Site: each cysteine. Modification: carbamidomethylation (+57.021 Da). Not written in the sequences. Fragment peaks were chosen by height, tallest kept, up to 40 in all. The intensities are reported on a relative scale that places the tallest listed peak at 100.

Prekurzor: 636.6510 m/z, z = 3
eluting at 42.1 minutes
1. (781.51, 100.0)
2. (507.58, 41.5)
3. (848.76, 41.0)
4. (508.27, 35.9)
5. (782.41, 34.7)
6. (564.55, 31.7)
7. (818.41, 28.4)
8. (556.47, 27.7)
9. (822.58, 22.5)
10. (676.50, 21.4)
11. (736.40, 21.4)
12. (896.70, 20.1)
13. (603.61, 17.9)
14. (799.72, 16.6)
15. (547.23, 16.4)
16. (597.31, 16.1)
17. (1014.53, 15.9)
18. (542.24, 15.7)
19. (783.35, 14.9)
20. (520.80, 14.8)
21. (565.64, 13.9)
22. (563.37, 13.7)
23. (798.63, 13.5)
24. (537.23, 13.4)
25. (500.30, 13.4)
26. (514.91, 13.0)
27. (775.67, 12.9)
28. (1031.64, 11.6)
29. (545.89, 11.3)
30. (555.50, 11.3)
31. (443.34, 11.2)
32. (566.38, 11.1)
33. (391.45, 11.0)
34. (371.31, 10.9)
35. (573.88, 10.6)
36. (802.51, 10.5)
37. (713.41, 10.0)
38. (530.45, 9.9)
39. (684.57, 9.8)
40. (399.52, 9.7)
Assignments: 597.31 [y4], 781.51 [y6 +PS], 391.45 [y6^2+], 537.23 [y13^3+], 848.76 [y14^2+ +S], 443.34 [b8^2+], 1014.53 [b9 +E], 507.58 [b9^2+], 564.55 [b10^2+ +L], 555.50 [b10-H2O^2+], 782.41 [y6 iso1]
Interpretation: VLSRPNAM[Oxidation]ELPSMYQR (confidence 35%)
Precursor neutral mass: 1906.931 Da

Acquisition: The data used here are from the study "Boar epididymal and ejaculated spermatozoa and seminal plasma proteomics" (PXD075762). The analysed material came from Sus scrofa domesticus. Sample conditions: strain: Pietrain; material: epididymal spermatozoa; health: mature fertile; fraction: gel band 18; extract: SDS extraction, SDS-PAGE in-gel tryptic digest. Protease: trypsin. Setup: LTQ Orbitrap Velos, CID. The fragment scans are low resolution (about ±0.5 m/z).